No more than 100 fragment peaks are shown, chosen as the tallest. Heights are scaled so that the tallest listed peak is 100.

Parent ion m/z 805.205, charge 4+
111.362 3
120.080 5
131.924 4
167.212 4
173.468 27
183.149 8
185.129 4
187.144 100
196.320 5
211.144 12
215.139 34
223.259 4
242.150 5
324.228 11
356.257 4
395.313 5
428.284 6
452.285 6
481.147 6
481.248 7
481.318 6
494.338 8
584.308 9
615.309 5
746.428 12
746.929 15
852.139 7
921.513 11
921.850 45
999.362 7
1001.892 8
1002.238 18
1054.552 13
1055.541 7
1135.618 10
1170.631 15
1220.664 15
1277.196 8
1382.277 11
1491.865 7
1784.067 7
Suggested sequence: unknown
Observed mass: 3216.791 Da

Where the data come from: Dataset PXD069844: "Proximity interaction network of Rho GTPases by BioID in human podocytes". This sample is of Homo sapiens origin. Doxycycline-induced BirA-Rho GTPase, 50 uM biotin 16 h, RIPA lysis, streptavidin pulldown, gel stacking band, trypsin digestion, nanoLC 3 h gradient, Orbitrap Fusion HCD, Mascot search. Recorded for this sample: material: immortalized podocytes, streptavidin pulldown. Digested with trypsin. Instrument: Orbitrap Fusion.